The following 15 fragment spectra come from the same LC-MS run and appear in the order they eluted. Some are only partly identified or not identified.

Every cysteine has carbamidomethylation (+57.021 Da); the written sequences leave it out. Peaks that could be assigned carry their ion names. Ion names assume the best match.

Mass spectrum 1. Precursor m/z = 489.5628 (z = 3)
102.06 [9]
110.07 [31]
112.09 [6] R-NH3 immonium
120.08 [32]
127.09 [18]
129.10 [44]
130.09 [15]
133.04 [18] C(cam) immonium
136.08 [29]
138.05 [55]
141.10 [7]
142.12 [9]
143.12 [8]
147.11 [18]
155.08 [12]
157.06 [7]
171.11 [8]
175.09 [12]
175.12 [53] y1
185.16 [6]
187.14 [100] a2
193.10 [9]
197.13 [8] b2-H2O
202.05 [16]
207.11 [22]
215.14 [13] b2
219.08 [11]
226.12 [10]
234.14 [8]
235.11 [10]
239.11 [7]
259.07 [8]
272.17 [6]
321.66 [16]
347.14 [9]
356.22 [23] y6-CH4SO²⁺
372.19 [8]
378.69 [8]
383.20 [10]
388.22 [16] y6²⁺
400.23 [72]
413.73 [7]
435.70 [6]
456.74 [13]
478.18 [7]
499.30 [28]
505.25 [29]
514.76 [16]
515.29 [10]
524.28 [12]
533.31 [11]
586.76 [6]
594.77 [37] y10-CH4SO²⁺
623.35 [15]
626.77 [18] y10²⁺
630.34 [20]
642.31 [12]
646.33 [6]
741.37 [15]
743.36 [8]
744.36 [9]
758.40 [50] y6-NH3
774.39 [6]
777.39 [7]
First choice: TLCSDDTPM(ox)VRR
How sure: good, 90%
Modifications: oxidation on M9 | Order not fixed by the main ion series: T1-L2, C3-D6, T7-R11

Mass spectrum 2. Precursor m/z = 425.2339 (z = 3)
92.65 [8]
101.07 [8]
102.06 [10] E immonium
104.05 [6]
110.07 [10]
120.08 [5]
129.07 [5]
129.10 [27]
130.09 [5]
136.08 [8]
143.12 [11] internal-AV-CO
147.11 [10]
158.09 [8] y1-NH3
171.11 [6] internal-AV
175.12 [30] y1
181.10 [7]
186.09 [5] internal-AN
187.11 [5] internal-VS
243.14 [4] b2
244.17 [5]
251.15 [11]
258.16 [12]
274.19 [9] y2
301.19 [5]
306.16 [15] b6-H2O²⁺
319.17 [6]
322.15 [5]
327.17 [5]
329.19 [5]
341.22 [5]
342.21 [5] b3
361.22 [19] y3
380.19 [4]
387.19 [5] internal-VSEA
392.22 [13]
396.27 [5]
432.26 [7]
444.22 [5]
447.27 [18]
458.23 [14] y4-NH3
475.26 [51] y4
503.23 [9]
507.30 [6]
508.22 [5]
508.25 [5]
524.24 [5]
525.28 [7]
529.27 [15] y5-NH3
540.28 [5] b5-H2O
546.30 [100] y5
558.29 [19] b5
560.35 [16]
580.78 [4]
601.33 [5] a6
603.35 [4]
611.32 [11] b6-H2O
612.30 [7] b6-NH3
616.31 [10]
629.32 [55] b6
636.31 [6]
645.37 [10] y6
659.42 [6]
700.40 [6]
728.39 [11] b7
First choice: KNVSEAVANSVR
How sure: firm, 99%
Modifications: none | Order not fixed by the main ion series: K1-N2, S4-E5
Looks chimeric with: KCDVIVISGRK, 3+, precursor 425.58. Ions: y1 = 147.11, y4 = 447.27, b4 = 503.23, y5 = 560.35, b5 = 616.31, y6 = 659.42

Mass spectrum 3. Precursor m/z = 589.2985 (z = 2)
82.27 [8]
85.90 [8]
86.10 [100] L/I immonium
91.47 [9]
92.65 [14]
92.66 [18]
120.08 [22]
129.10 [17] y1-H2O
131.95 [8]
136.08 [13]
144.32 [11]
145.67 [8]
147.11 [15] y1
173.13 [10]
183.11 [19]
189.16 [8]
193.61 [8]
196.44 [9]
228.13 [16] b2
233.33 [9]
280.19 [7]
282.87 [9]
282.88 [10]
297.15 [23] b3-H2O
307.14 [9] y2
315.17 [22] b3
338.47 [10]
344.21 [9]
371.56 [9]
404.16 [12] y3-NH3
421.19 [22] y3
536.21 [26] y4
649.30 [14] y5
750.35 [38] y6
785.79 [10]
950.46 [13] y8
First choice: INSITIDNCK
How sure: firm, 99%
Modifications: only the fixed ones | Order not fixed by the main ion series: I1-N2

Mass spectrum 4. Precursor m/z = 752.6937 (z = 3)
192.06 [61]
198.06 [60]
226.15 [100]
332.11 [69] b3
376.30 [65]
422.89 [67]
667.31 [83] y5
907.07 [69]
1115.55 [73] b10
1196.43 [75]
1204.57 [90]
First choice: EDSSIISRLNGCKEHEEPR
How sure: tentative, 60%

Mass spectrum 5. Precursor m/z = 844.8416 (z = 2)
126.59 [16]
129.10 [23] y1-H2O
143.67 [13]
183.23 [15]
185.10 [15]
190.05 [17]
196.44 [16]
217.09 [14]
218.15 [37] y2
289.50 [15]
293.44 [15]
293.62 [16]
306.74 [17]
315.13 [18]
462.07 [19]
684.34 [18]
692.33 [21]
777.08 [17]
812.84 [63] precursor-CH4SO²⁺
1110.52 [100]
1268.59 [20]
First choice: (ac)-MEMQM(ox)GERDSSMAK
How sure: speculative, 25%
Close rivals: (ac)-M(ox)EMQMGERDSSMAK - speculative, 20%; (ac)-MEM(ox)QMGERDSSMAK - speculative, 10%
Same sequence; the site is what is uncertain.

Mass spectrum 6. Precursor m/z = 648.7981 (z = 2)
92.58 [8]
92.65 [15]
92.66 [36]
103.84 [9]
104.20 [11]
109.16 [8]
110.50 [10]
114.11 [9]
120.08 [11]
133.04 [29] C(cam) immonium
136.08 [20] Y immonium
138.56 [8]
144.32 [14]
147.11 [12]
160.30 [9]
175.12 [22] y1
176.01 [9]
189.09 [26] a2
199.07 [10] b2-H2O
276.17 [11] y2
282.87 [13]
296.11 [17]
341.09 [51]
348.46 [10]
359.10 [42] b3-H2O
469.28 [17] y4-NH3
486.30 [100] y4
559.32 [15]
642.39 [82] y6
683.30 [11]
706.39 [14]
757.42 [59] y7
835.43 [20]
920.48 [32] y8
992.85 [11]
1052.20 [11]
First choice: ESCYDGVPITR
How sure: firm, 99%
Modifications: only the fixed ones | Order not fixed by the main ion series: E1-C3, G6-V7, P8-I9

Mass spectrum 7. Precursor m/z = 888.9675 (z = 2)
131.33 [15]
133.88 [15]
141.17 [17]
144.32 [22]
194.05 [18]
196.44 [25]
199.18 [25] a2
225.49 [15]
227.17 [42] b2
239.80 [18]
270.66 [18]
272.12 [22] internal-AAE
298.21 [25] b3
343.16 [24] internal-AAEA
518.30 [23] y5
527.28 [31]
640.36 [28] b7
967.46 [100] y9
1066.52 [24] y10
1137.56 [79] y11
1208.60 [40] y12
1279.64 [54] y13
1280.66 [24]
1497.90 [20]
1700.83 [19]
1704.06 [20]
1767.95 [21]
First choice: LLAAEAAAVGYNDRSAGK
How sure: good, 90%
Modifications: none | Order not fixed by the main ion series: A4-E5, G10-D13, R14-K18

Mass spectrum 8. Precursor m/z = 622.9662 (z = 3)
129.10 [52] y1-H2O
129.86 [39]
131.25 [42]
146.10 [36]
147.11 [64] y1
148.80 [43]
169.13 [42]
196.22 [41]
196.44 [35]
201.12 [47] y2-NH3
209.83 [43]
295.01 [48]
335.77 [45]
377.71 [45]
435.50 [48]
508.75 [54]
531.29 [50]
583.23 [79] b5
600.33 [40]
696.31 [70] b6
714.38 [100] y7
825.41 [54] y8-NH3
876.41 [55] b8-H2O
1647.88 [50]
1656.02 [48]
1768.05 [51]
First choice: GEMHQIPTMQNGPDLAK
How sure: good, 90%
Modifications: none | Order not fixed by the main ion series: G1-Q5, P7-Q10, N11-A16

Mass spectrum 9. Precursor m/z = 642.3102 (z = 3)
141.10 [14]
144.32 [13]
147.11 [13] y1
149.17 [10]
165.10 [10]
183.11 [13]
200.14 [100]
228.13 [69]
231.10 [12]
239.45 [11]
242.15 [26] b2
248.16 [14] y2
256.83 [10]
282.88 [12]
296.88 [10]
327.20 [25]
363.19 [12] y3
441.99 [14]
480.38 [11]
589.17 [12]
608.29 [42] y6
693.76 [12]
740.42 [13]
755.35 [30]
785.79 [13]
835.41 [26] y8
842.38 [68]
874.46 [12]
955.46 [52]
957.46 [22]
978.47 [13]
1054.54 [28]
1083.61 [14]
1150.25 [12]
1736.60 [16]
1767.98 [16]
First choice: LQSEIETMSANLSSADTK
How sure: good, 90%
Modifications: none | Order not fixed by the main ion series: L1-Q2, S3-A10, N11-L12, S13-A15

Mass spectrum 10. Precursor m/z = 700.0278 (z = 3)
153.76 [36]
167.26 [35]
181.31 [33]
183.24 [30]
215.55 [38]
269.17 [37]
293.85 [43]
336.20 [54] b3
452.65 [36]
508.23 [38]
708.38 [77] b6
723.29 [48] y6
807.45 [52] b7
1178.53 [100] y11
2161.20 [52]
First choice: VHVLVCVIPASTVSQMDDK
How sure: good, 90%
Modifications: only the fixed ones | Order not fixed by the main ion series: V1-V3, L4-C6, P9-V13, S14-K19

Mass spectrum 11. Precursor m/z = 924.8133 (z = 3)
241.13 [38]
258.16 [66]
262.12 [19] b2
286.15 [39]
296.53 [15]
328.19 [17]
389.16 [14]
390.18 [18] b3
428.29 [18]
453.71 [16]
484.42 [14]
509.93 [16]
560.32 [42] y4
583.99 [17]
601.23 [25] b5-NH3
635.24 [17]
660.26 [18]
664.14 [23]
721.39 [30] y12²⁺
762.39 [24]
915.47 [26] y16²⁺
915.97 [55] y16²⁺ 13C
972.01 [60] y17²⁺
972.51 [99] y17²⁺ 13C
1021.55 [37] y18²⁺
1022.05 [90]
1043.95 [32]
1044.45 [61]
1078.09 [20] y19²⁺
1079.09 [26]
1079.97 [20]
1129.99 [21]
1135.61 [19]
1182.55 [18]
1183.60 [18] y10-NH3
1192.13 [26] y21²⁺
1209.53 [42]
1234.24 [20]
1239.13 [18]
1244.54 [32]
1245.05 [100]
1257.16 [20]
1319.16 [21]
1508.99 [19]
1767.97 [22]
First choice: FNQNNLVISSVDIQSVEPIDQRTR
How sure: good, 90%
Modifications: none | Order not fixed by the main ion series: F1-N2, S9-D12, I13-D20, Q21-R24

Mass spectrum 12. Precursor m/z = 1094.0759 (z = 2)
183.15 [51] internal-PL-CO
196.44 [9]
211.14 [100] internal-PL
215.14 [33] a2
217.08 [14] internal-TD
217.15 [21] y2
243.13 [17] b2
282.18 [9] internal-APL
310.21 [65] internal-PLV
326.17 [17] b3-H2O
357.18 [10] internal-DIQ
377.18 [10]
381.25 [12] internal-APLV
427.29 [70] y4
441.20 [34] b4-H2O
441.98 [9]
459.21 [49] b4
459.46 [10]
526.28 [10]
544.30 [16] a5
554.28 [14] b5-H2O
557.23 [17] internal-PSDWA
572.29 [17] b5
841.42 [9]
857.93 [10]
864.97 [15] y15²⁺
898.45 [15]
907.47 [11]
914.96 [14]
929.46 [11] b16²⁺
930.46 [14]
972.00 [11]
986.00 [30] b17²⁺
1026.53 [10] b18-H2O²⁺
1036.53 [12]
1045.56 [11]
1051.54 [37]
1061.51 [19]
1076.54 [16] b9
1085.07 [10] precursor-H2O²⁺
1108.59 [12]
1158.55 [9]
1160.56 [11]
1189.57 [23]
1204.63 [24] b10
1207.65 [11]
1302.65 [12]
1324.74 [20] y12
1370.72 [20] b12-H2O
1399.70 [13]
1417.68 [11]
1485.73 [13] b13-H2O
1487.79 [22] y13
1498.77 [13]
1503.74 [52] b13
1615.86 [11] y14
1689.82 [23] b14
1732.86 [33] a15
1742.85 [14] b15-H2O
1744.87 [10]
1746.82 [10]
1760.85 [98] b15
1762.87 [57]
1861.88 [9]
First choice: ELTDIQYGRKPSDWAPLVV
How sure: firm, 99%
Modifications: none | Order not fixed by the main ion series: E1-L2, T3-D4, G8-R9, P11-D13

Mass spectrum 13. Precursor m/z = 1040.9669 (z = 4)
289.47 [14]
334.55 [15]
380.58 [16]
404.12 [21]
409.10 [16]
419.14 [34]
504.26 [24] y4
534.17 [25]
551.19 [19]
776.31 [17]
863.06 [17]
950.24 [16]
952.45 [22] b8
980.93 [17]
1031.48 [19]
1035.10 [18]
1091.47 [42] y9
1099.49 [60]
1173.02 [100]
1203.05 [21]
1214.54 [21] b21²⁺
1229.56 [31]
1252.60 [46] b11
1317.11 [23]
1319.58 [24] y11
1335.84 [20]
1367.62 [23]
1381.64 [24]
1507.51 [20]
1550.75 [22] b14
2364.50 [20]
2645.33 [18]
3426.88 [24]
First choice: IHTVEAWDGKDGQLPEEEDYDLSDVDLDDDLEKDEL
How sure: tentative, 60%

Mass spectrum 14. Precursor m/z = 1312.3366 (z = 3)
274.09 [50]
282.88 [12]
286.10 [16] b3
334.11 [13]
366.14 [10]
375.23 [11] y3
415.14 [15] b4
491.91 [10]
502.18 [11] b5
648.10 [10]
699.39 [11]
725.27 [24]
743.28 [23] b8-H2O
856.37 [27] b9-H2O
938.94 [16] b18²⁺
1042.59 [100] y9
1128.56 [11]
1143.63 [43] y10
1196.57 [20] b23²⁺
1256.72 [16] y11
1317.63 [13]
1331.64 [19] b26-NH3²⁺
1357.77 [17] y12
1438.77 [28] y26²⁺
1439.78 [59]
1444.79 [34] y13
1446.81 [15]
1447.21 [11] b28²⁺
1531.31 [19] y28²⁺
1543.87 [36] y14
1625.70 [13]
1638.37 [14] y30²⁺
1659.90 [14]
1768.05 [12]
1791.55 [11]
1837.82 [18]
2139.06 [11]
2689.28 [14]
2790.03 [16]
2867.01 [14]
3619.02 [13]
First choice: (ac)-AGDESGTTLGQPHLARQDLSSLDVSTLTPLSQEIISR
How sure: good, 90%
Modifications: acetylation on the N-terminus | Order not fixed by the main ion series: A1-D3, G6-T7, T8-L9, G10-Q11, P12-D18, L19-D23, P29-I34, I35-R37

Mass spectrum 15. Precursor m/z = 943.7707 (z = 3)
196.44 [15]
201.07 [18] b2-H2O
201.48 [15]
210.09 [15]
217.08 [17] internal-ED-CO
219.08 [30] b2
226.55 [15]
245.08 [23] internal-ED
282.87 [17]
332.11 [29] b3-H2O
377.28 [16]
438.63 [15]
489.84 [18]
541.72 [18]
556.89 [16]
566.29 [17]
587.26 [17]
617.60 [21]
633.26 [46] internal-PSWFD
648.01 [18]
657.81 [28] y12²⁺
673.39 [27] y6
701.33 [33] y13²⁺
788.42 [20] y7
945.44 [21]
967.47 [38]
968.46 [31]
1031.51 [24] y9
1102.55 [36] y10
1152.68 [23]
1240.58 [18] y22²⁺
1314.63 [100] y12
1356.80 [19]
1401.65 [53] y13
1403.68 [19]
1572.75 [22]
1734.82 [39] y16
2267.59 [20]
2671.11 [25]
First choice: MSMPSWFDIYGLSPDANEDEAGIKR
How sure: good, 90%
Modifications: none | Order not fixed by the main ion series: M1-S2, P4-I9, Y10-L12, P14-D15, N17-E18, E20-R25

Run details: The specimen is from Sparus aurata. Sample conditions: material: skin mucus; treatment: hypoxia. Peptides were produced with trypsin as the protease. For these measurements the instrument was Q Exactive.